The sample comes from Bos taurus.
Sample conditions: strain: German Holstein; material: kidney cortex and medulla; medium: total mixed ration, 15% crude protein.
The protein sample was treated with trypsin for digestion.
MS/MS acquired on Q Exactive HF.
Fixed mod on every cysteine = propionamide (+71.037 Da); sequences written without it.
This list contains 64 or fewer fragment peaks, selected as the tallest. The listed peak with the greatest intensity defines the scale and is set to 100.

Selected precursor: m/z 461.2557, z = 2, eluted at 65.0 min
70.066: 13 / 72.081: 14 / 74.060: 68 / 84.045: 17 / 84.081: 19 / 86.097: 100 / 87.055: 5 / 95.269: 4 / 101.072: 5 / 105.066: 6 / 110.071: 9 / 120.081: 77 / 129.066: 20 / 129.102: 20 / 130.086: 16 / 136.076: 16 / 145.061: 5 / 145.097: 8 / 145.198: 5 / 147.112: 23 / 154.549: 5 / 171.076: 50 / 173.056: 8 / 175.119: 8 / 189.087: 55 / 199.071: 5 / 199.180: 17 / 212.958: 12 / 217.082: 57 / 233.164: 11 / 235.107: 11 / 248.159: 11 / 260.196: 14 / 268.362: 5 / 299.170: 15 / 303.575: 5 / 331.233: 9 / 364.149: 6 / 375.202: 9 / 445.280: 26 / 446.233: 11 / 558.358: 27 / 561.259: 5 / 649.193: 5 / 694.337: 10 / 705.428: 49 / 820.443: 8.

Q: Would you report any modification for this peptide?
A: The answer is no.

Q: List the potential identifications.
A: TDFLNALK
P(correct): 99%

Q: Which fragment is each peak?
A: a1 at 74.060; imm. K-NH3 at 84.081; imm. L/I at 86.097; imm. N at 87.055; imm. F at 120.081; y1-H2O at 129.102; y1-NH3 at 130.086; y1 at 147.112; a2 at 189.087; b2-H2O at 199.071; b2 at 217.082; y2 at 260.196; int(LNA) at 299.170; y3 at 331.233; b3 at 364.149; int(FLN) at 375.202; y4 at 445.280; y5 at 558.358; y6 at 705.428

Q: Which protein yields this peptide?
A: UDP-glucuronosyltransferase (LOC100138004, E1BBB3), residues 425 to 432.

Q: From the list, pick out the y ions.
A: y1, y2, y3, y4, y5 and y6.

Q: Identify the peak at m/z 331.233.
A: The annotation at m/z 331.233 is y3, which stands for the last 3 residues (ALK), charge 1+.